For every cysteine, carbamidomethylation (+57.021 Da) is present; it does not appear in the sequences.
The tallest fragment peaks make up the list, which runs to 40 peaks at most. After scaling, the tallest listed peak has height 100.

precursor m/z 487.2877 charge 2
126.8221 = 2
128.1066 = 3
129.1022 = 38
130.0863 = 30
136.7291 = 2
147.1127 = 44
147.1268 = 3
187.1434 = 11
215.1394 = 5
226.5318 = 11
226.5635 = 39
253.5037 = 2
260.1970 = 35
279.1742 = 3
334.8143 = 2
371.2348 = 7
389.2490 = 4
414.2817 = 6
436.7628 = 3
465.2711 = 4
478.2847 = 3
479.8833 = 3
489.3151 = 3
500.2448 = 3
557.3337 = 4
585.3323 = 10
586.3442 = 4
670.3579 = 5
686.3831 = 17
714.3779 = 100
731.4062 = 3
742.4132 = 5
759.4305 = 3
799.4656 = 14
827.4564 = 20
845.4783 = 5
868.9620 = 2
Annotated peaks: b6 = 714.3779; y1 = 147.1127; y1-H2O = 129.1022; y2 = 260.1970; y1-NH3 = 130.0863; b7 = 827.4564; a6 = 686.3831; a7 = 799.4656; a2 = 187.1434; b5 = 585.3323; b3 = 371.2348; y6-NH3 = 742.4132; b2 = 215.1394; internal RDVE = 500.2448; precursor-H2O^2 = 478.2847; y7^2 = 436.7628; y6 = 759.4305
Assignment: TIRDVELK (confidence 99%)
Mods: none; Elemental formula: C42H76N12O14; Mass error: +0.5 ppm; Bonds covered: 6 of 7; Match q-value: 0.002; From protein: Phosphoglycerate kinase (pgk, A0A1M7T5Y9); Position in protein: 5-12; Protein's organism: Fervidobacterium gondwanense

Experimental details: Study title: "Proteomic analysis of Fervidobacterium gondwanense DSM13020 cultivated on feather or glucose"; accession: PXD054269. Sample origin: Fervidobacterium gondwanense DSM 13020. The sample: strain: DSM 13020; genome: CP126501. Proteins were proteolysed with trypsin. The measurements were made on Orbitrap Exploris 480.